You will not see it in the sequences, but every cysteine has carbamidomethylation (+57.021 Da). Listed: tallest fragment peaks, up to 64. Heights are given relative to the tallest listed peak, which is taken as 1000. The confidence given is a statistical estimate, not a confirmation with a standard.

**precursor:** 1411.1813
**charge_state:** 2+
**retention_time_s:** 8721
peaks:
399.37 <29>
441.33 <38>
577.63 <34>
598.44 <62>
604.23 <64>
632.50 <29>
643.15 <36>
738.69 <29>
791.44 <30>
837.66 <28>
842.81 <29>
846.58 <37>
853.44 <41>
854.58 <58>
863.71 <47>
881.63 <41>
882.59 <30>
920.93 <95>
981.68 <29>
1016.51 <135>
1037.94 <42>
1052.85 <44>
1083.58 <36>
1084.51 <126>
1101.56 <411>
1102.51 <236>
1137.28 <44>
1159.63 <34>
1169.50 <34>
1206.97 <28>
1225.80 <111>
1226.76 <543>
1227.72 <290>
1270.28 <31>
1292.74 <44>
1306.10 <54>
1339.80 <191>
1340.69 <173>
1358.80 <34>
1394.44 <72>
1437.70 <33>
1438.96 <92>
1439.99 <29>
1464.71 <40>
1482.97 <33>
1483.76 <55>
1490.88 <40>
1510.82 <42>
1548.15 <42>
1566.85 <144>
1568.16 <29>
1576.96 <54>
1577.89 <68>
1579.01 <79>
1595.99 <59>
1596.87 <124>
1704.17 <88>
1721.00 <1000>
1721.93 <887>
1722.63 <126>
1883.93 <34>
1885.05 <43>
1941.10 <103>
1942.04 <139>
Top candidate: ENVDYLFGYPGGAVLPLYDTFYDGK[Label:13C(6)15N(2)]
Confidence: strong
Lower-ranked matches: none found
Theoretical neutral mass: 2820.3414 Da
Mass error: +2.4 ppm
Bonds covered: 9 of 24
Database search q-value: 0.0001
Organism: Staphylococcus aureus
Measured neutral mass: 2820.348 Da
Order taken from the database: E1-F7, P10-G11, G12-A13, P16-L17, Y18-D19, T20-K25
Marked peaks:
441.33: b4-NH3
604.23: b5-NH3
738.69: y6
863.71: b7-H2O
881.63: b7
1016.51: y8
1083.58: b9-H2O
1084.51: b9-NH3
1101.56: b9
1102.51: b9 13C
1226.76: y10
1339.80: y11
1340.69: y11 13C
1438.96: y12
1439.99: y12 13C
1464.71: b14-H2O
1482.97: b14
1566.85: y14
1577.89: b15-H2O
1579.01: b15-NH3
1595.99: b15
1721.00: y16
1721.93: y16 13C
1883.93: y17
1885.05: y17 13C
1941.10: y18
1942.04: y18 13C

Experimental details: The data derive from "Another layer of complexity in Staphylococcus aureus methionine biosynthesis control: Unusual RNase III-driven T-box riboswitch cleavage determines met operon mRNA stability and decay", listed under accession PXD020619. The sample analysed here came from Staphylococcus aureus subsp. aureus str. Newman. Proteolysis: trypsin. These are CID spectra. Fragment tolerance: 0.5 m/z.